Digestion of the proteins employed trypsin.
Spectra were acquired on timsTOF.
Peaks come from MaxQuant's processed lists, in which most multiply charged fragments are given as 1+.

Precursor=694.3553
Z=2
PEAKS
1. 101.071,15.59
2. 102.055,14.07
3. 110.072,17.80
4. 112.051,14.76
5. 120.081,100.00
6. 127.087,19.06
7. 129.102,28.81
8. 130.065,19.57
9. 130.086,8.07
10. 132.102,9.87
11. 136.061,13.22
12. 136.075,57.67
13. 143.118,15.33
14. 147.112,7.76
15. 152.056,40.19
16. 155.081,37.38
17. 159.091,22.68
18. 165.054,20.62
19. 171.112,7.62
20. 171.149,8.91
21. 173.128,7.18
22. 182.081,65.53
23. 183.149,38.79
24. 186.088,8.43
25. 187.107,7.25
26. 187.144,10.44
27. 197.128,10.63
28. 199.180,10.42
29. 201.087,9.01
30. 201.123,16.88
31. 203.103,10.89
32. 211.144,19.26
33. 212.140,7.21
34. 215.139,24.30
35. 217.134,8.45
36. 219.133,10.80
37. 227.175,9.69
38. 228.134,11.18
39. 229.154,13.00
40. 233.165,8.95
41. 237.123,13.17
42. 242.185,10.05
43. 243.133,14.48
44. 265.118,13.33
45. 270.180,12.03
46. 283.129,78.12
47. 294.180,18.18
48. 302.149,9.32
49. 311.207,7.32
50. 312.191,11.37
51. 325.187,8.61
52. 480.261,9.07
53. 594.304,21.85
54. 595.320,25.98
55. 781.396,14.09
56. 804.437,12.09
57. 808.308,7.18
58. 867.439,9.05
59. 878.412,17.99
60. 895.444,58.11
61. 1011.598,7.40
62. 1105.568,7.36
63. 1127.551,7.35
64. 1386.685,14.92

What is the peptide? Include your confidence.
GPFPPVWNPITY
Confidence: 99%
Next best: n/a

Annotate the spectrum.
120.081: immonium F, 127.087: a2, 136.075: immonium Y, 155.081: b2, 159.091: immonium W, 182.081: y1, 183.149: int PI-28, 187.144: int IT-28, 197.128: int PV, 211.144: int PI, 215.139: int IT, 265.118: y2-18, 283.129: y2, 294.180: int PPV, 302.149: b3, 312.191: int PIT, 325.187: int NPI, 480.261: int PPVW, 594.304: int PPVWN, 595.320: b6, 781.396: b7, 878.412: b8-17, 895.444: b8

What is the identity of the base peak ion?
Identity of m/z 120.081: immonium F - the immonium ion of phenylalanine.

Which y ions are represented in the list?
y1 and y2.